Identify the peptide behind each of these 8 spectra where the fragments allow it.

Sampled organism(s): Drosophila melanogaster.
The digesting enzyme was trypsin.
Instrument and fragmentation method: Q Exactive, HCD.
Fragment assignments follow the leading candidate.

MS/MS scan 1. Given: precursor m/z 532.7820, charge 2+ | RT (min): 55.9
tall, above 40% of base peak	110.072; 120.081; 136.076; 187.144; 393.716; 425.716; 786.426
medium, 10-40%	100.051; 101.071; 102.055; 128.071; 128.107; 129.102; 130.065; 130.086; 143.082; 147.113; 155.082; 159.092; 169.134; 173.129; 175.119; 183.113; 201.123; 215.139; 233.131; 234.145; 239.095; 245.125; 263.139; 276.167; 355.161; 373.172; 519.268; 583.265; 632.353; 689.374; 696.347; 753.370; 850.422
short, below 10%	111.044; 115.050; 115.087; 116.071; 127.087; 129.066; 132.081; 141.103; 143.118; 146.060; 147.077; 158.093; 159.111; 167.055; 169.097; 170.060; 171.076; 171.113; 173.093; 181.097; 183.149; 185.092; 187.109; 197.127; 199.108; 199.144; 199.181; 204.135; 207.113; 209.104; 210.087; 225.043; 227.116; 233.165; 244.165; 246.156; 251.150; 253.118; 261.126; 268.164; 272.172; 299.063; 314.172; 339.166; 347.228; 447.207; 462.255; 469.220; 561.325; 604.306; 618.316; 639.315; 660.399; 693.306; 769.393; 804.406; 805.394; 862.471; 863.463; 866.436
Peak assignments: 175.12 (y(1) +R), 469.22 (y(3) +FM[+15.9949]), 583.27 (y(4) +N), 696.35 (y(5) +I), 753.37 (y(6) +G), 850.42 (y(7) +P), 425.72 (y(7)++), 215.14 (b(2) +TL), 158.09 (y(1)-NH3), 519.27 (y(4)-CH4SO), 632.35 (y(5)-CH4SO), 689.37 (y(6)-CH4SO), 786.43 (y(7)-CH4SO), 393.72 (y(7)-CH4SO++), 197.13 (b(2)-H2O), 187.14 (a(2)), 268.16 (internal LPG), 120.08 (imm(F))
First choice: TLPGINFM[+15.9949]R
Confidence: very strong, 99%
Chemical formula: C47H77N13O13S; Calculated monoisotopic mass: 1063.5485 Da; Backbone bonds with an ion: 6 of 8; Protein: Nucleolar complex protein 2 (Noc2, Q9VIF0); Precursor neutral mass: 1063.549 Da

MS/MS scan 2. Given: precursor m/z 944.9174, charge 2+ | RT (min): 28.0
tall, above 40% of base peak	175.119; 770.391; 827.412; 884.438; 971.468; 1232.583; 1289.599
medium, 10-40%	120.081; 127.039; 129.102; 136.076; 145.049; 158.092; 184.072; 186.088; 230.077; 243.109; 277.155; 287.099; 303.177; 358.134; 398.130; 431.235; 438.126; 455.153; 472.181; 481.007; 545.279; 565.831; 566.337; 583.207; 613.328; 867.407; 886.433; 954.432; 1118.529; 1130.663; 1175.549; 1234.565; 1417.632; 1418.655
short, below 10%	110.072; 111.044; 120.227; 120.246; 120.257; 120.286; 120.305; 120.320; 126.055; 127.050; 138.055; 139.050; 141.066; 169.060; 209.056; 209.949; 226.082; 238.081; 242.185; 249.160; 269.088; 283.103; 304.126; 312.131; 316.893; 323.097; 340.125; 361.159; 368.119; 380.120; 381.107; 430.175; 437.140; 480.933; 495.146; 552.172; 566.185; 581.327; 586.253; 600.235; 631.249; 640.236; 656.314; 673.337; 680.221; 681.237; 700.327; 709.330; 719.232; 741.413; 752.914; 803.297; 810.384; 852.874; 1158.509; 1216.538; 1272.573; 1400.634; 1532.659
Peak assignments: 175.12 (y(1) +R), 303.18 (y(2) +Q), 431.24 (y(3) +Q), 545.28 (y(4) +N), 673.34 (y(5) +Q), 770.39 (y(6) +P), 827.41 (y(7) +G), 884.44 (y(8) +G), 971.47 (y(9) +S), 1118.53 (y(10) +F), 1175.55 (y(11) +G), 1232.58 (y(12) +G), 1289.60 (y(13) +G), 709.33 (y(14)++ +Q), 186.09 (b(2) +NA), 243.11 (b(3) +G), 358.13 (b(4) +N[+0.9840]), 472.18 (b(5) +N), 600.24 (b(6) +Q), 656.31 (y(5)-NH3), 810.38 (y(7)-NH3), 867.41 (y(8)-NH3), 954.43 (y(9)-NH3), 1272.57 (y(13)-NH3), 1400.63 (y(14)-NH3), 700.33 (y(14)-H2O++), 169.06 (b(2)-NH3), 226.08 (b(3)-NH3), 340.13 (b(4)-H2O), 455.15 (b(5)-NH3), 583.21 (b(6)-NH3), 640.24 (b(7)-NH3), 158.09 (a(2)), 230.08 (internal N[+0.9840]N), 287.10 (internal GN[+0.9840]N), 120.08 (imm(F))
First choice: NAGN[+0.9840]NQGGGFSGGPQNQQR
Confidence: strong, 90%
Runners-up: NAGNN[+0.9840]QGGGFSGGPQNQQR, very weak, 5%
Same sequence; the site is what is uncertain.
Chemical formula: C74H113N29O30; Calculated monoisotopic mass: 1887.8208 Da; Backbone bonds with an ion: 17 of 18; Protein: Protein no-on-transient A (nonA, Q04047); Precursor neutral mass: 1887.820 Da

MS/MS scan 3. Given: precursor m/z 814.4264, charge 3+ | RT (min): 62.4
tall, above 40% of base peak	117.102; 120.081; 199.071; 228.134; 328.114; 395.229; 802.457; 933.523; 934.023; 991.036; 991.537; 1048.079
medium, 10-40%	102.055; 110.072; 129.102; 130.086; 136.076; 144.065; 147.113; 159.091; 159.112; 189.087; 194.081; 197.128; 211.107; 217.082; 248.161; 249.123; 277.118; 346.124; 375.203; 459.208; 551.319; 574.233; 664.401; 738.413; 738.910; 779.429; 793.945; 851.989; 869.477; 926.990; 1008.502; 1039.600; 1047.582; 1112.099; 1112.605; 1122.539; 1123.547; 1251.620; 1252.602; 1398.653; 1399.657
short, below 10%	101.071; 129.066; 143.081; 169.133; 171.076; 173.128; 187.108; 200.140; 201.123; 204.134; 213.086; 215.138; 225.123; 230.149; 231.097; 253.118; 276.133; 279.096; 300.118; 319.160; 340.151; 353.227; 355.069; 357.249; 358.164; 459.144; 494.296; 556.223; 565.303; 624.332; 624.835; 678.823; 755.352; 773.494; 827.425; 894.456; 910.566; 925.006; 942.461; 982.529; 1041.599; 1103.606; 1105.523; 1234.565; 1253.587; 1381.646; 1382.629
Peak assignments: 147.11 (y(1) +K), 357.25 (y(3) +PI), 910.57 (y(7)), 1039.60 (y(8) +E), 802.46 (y(13)++), 851.99 (y(14)++ +V), 933.52 (y(15)++ +Y), 991.04 (y(16)++ +D), 1047.58 (y(17)++ +L), 1112.10 (y(18)++ +E), 217.08 (b(2) +DT), 346.12 (b(3) +E), 459.21 (b(4) +L), 574.23 (b(5) +D), 129.10 (y(1)-H2O), 130.09 (y(1)-NH3), 793.95 (y(13)-NH3++), 925.01 (y(15)-NH3++), 982.53 (y(16)-NH3++), 199.07 (b(2)-H2O), 328.11 (b(3)-H2O), 556.22 (b(5)-H2O), 189.09 (a(2)), 353.23 (internal PVR), 102.06 (imm(E)), 110.07 (imm(H)), 120.08 (imm(F)), 136.08 (imm(Y)), 934.02 (y(15)++ M+1), 991.54 (y(16)++ M+1), 1048.08 (y(17)++ M+1), 1112.61 (y(18)++ M+1)
First choice: DTELDYVPVRPDEHFIRPIK selected as M+2
Confidence: very strong, 99%
Chemical formula: C111H171N29O33; Calculated monoisotopic mass: 2438.2594 Da; Backbone bonds with an ion: 10 of 19; Protein: Protein panoramix (Panx, Q9W2H9); Precursor neutral mass: 2440.257 Da (M+2 peak)

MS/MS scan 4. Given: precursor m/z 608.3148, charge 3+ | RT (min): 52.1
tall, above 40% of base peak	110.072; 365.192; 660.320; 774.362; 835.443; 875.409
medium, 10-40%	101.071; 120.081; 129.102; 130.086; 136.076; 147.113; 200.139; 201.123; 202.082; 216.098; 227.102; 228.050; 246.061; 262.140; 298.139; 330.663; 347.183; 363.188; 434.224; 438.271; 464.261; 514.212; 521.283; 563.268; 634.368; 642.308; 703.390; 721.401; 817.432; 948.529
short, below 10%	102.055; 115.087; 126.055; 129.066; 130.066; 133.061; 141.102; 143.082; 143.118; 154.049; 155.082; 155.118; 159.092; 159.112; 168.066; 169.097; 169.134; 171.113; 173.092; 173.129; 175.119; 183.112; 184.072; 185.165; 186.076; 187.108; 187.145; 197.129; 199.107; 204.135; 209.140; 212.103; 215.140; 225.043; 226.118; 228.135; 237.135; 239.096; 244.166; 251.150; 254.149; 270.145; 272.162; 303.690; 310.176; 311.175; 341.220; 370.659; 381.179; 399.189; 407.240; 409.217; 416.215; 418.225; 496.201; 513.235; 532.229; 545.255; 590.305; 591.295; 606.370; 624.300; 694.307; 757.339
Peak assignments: 147.11 (y(1) +K), 262.14 (y(2) +D), 363.19 (y(3) +T), 434.22 (y(4) +A), 563.27 (y(5) +E), 660.32 (y(6) +P), 330.66 (y(6)++), 774.36 (y(7) +N), 875.41 (y(8) +T), 228.14 (b(2) +NL), 365.19 (b(3) +H), 464.26 (b(4) +V), 521.28 (b(5) +G), 634.37 (b(6) +I), 721.40 (b(7) +S), 835.44 (b(8) +N), 418.23 (b(8)++), 948.53 (b(9) +L), 129.10 (y(1)-H2O), 130.09 (y(1)-NH3), 173.09 (y(3)-H2O++), 416.22 (y(4)-H2O), 545.26 (y(5)-H2O), 642.31 (y(6)-H2O), 757.34 (y(7)-NH3), 347.18 (b(3)-H2O), 703.39 (b(7)-H2O), 817.43 (b(8)-H2O), 409.22 (b(8)-H2O++), 200.14 (a(2)), 606.37 (a(6)), 143.12 (internal GI-CO), 171.11 (internal GI), 173.13 (internal IS-CO), 183.11 (internal IS-H2O), 184.07 (internal SN-H2O), 187.15 (internal LT-CO), 197.13 (internal LT-H2O), 199.11 (internal PE-CO), 201.12 (internal IS), 202.08 (internal SN), 209.14 (internal HV-CO), 212.10 (internal NP), 215.14 (internal LT), 216.10 (internal TN), 227.10 (internal PE), 237.14 (internal HV), 251.15 (internal LH), 298.14 (internal PEA), 399.19 (internal PEAT), 407.24 (internal LHVG), 514.21 (internal PEATD), 102.06 (imm(E)), 110.07 (imm(H))
First choice: NLHVGISNLTNPEATDK
Confidence: very strong, 99%
Chemical formula: C77H127N23O28; Calculated monoisotopic mass: 1821.9221 Da; Backbone bonds with an ion: 15 of 16; Protein: FACT complex subunit spt16 (dre4, Q8IRG6); Precursor neutral mass: 1821.923 Da

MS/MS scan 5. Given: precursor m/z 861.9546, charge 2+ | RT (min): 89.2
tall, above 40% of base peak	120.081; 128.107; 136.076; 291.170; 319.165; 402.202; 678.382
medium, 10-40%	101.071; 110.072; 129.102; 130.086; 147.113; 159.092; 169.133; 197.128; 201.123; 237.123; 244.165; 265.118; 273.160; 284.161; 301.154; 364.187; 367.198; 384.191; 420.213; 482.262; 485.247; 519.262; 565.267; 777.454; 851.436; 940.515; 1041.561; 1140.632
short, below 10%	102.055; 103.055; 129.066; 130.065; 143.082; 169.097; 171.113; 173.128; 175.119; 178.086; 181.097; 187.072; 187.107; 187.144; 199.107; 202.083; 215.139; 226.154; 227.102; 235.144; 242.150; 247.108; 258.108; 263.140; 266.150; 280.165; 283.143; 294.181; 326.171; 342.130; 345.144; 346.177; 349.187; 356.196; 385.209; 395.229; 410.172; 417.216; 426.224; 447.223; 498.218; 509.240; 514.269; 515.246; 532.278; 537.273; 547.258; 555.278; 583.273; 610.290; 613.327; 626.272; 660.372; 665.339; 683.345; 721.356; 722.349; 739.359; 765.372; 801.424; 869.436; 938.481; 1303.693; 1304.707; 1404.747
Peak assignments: 147.11 (y(1) +K), 294.18 (y(2) +F), 395.23 (y(3) +T), 482.26 (y(4) +S), 678.38 (y(6) +PV), 777.45 (y(7) +V), 940.52 (y(8) +Y), 1041.56 (y(9) +T), 1140.63 (y(10) +V), 1303.69 (y(11) +Y), 1404.75 (y(12) +T), 319.17 (b(2) +[+42.0106]-LY), 420.21 (b(3) +T), 583.27 (b(4) +Y), 129.10 (y(1)-H2O), 130.09 (y(1)-NH3), 660.37 (y(6)-H2O), 301.15 (b(2)-H2O), 402.20 (b(3)-H2O), 565.27 (b(4)-H2O), 128.11 (a(1)), 291.17 (a(2)), 555.28 (a(4)), 169.10 (internal VS-H2O), 169.13 (internal VP-CO), 173.13 (internal VT-CO), 187.11 (internal VS), 197.13 (internal VP), 201.12 (internal VT), 235.14 (internal YV-CO), 237.12 (internal YT-CO), 247.11 (internal YT-H2O), 263.14 (internal YV), 265.12 (internal YT), 266.15 (internal PVS-H2O), 284.16 (internal PVS), 346.18 (internal TYV-H2O), 364.19 (internal TYV), 385.21 (internal PVST), 532.28 (internal PVSTF), 120.08 (imm(F)), 136.08 (imm(Y)), 1304.71 (y(11) M+1)
First choice: [+42.0106]-LYTYVTYVPVSTFK
Confidence: strong, 85%
Chemical formula: C85H123N15O23; Calculated monoisotopic mass: 1721.8916 Da; Backbone bonds with an ion: 11 of 13; Protein: Large ribosomal subunit protein eL31 (RpL31, Q9V597); Precursor neutral mass: 1721.895 Da

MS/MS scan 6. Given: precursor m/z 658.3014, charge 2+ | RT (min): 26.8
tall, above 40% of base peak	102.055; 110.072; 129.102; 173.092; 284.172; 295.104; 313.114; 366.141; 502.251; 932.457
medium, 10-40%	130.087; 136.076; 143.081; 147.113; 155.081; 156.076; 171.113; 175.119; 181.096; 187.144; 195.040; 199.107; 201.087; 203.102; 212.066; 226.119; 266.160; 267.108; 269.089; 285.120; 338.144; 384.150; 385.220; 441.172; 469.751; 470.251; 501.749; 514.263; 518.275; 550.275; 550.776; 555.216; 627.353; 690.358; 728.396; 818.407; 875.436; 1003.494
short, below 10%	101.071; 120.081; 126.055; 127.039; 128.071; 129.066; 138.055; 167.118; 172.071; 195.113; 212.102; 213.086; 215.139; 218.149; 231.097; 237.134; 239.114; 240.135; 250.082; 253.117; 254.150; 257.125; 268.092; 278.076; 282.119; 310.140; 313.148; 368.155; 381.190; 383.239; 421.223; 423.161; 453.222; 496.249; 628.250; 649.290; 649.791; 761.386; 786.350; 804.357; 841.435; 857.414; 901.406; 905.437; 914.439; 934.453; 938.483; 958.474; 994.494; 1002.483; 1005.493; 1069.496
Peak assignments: 147.11 (y(1) +K), 284.17 (y(2) +H), 383.24 (y(3) +V), 690.36 (y(6) +GSY), 761.39 (y(7) +A), 818.41 (y(8) +G), 875.44 (y(9) +G), 932.46 (y(10) +G), 1003.49 (y(11) +A), 502.25 (y(11)++), 212.07 (b(2) +N[-17.0265]N), 313.11 (b(3) +T), 384.15 (b(4) +A), 441.17 (b(5) +G), 555.22 (b(7) +GG), 129.10 (y(1)-H2O), 130.09 (y(1)-NH3), 266.16 (y(2)-H2O), 914.44 (y(10)-H2O), 195.04 (b(2)-NH3), 295.10 (b(3)-H2O), 366.14 (b(4)-H2O), 423.16 (b(5)-H2O), 285.12 (a(3)), 649.79 (precursor-NH3++), 101.07 (internal AG-CO), 129.07 (internal AG), 155.08 (internal TA-H2O), 172.07 (internal GGG), 173.09 (internal TA), 237.13 (internal VH), 110.07 (imm(H)), 136.08 (imm(Y))
First choice: N[-17.0265]NTAGGGAGSYVHK
Confidence: very weak, 20%
Runners-up: NN[-17.0265]TAGGGAGSYVHK, very weak, 20%
Same sequence; the site is what is uncertain.
Precursor neutral mass: 1314.588 Da

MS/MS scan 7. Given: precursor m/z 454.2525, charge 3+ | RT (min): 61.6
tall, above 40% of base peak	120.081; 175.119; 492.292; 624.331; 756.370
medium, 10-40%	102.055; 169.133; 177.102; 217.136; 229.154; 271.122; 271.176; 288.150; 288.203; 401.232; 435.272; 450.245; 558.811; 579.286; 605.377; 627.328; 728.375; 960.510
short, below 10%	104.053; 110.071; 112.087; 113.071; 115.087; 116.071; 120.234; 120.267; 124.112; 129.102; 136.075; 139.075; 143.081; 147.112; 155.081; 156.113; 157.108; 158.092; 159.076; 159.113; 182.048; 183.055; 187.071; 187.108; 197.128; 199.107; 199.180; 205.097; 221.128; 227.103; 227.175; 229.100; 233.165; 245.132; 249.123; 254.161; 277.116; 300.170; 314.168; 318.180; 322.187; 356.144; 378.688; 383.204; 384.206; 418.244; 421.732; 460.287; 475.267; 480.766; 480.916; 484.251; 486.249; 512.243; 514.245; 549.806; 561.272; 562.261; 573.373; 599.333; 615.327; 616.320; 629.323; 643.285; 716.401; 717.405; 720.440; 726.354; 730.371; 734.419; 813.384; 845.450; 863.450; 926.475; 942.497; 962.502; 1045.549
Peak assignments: 175.12 (y(1) +R), 288.20 (y(2) +L), 435.27 (y(3) +F), 492.29 (y(4) +G), 605.38 (y(5) +L), 734.42 (y(6) +E), 960.51 (y(8) +PE), 558.81 (y(9)++ +R), 624.33 (y(10)++ +M), 245.13 (b(2) +LM), 401.23 (b(3) +R), 627.33 (b(5) +PE), 314.17 (b(5)++), 756.37 (b(6) +E), 378.69 (b(6)++), 926.48 (b(8) +LG), 157.11 (y(1)-H2O), 158.09 (y(1)-NH3), 271.18 (y(2)-NH3), 418.24 (y(3)-NH3), 475.27 (y(4)-NH3), 716.40 (y(6)-H2O), 845.45 (y(7)-H2O), 942.50 (y(8)-H2O), 549.81 (y(9)-H2O++), 615.33 (y(10)-H2O++), 384.21 (b(3)-NH3), 217.14 (a(2)), 599.33 (a(5)), 728.38 (a(6)), 177.10 (internal GF-CO), 199.11 (internal PE-CO), 205.10 (internal GF), 227.10 (internal PE), 254.16 (internal RP), 288.15 (internal MR), 318.18 (internal LGF), 356.14 (internal PEE), 383.20 (internal RPE), 512.24 (internal RPEE), 514.25 (internal MRPE), 102.06 (imm(E)), 104.05 (imm(M)), 112.09 (imm(R-NH3)), 120.08 (imm(F))
First choice: LMRPEELGFLR
Confidence: very strong, 99%
Chemical formula: C61H101N17O16S; Calculated monoisotopic mass: 1359.7333 Da; Backbone bonds with an ion: 9 of 10; Protein: Probable ATP-dependent RNA helicase pitchoune (pit, Q9VD51); Precursor neutral mass: 1359.736 Da

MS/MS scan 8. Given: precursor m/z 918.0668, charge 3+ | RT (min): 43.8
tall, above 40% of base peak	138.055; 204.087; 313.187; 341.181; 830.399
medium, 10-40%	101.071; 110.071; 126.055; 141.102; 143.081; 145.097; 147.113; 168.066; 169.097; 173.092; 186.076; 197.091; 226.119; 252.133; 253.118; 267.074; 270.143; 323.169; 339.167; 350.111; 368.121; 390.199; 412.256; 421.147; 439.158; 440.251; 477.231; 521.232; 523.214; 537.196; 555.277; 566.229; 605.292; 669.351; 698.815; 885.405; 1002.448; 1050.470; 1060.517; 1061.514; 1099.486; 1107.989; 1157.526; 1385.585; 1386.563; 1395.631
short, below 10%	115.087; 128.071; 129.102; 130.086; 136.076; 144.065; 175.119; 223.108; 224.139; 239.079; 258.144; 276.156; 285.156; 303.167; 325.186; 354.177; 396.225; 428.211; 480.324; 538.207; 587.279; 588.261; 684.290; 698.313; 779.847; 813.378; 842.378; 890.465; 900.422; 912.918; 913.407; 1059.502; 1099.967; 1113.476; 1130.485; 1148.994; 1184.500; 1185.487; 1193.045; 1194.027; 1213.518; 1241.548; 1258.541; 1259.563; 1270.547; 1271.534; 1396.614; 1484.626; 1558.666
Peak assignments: 147.11 (y(1) +K), 276.16 (y(2) +E), 390.20 (y(3) +N), 477.23 (y(4) +S), 605.29 (y(5) +Q), 830.40 (y(7) +PQ), 1002.45 (y(9) +GD), 1395.63 (y(12) +HQQ), 698.31 (y(12)++), 1558.67 (y(13) +Y), 779.85 (y(13)++), 900.42 (y(15)++ +QL), 1050.47 (y(18)++ +GNE), 1107.99 (y(19)++ +D), 1157.53 (y(20)++ +V), 1193.05 (y(21)++ +A), 267.07 (b(2) +S[+79.9663]V), 368.12 (b(3) +T), 439.16 (b(4) +A), 129.10 (y(1)-H2O), 130.09 (y(1)-NH3), 258.14 (y(2)-H2O), 587.28 (y(5)-H2O), 588.26 (y(5)-NH3), 813.38 (y(7)-NH3), 1113.48 (y(10)-NH3), 1241.55 (y(11)-NH3), 1099.49 (y(19)-NH3++), 1148.99 (y(20)-NH3++), 169.10 (b(2)-H3PO4), 270.14 (b(3)-H3PO4), 350.11 (b(3)-H2O), 341.18 (b(4)-H3PO4), 421.15 (b(4)-H2O), 440.25 (b(5)-H3PO4), 555.28 (b(6)-H3PO4), 698.82 (b(13)-H3PO4++), 912.92 (b(17)-H3PO4++), 239.08 (a(2)), 885.41 (precursor-H3PO4+++), 145.10 (internal TA-CO), 173.09 (internal TA), 226.12 (internal PQ), 354.18 (internal PQQ), 684.29 (internal PQQSNE), 101.07 (imm(Q)), 110.07 (imm(H)), 136.08 (imm(Y))
First choice: S[+79.9663]VTAVDGNEQLYHQQGDPQQSNEK
Confidence: strong, 95%
Chemical formula: C110H171N34O47P; Calculated monoisotopic mass: 2751.1773 Da; Backbone bonds with an ion: 15 of 23; Protein: Lamin Dm0 (Lam, P08928); Precursor neutral mass: 2751.179 Da